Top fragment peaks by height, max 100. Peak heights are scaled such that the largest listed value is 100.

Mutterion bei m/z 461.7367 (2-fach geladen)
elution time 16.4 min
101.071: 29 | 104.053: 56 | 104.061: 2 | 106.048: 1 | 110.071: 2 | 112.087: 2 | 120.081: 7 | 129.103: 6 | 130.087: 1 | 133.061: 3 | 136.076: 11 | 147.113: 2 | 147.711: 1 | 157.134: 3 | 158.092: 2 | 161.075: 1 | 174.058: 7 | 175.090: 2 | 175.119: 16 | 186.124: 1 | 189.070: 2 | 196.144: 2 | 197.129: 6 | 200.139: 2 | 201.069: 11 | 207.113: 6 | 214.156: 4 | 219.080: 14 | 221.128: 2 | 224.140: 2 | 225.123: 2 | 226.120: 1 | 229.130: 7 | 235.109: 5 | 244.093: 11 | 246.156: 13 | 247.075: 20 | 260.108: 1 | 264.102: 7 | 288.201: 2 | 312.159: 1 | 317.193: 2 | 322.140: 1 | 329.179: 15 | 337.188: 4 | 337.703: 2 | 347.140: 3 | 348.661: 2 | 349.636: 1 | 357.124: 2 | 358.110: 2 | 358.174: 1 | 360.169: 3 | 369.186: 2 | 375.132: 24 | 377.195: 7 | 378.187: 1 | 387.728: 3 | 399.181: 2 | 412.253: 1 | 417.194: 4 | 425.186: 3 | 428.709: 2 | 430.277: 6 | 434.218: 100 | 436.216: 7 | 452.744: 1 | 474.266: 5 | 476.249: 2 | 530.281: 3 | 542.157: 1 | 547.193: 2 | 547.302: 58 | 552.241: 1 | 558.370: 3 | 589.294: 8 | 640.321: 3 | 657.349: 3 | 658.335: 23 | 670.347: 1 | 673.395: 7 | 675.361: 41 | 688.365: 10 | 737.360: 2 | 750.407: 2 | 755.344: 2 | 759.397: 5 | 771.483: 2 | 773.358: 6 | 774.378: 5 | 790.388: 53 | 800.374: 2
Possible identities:
- YAVDGEIR	0.90
Elemental formula: C40H63N11O14
Precursor mass error: +3.5 ppm
Share of listed intensity explained: 10%
Cleavages seen: 6 of 7
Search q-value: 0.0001
From protein: Glutamine--tRNA ligase (glnS, B2UNE7)
Taxon: Akkermansia muciniphila
Residues the ladder does not order: G5-E6
What each peak is:
  112.09 imm(R-NH3)
  136.08 imm(Y)
  158.09 y1-NH3
  175.12 y1
  207.11 a2
  235.11 b2
  288.20 y2
  474.27 y4
  589.29 y5
  670.35 y6-H2O
  688.37 y6
  759.40 y7

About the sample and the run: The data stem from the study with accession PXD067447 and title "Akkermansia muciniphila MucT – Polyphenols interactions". Species of origin: Akkermansia muciniphila ATCC BAA-835. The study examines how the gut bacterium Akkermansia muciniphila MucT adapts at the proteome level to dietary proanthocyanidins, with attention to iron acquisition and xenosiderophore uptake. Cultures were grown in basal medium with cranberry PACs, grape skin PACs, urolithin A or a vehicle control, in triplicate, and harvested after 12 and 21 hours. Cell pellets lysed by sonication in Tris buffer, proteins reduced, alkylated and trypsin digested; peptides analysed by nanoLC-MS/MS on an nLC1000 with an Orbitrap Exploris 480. Conditions of this sample: strain: MucT (ATCC BAA-835); material: cells; medium: basal medium; treatment: vehicle control; time: 12 h. Digestion of the proteins employed trypsin. Instrument used: Orbitrap Exploris 480. Fragmentation used: HCD.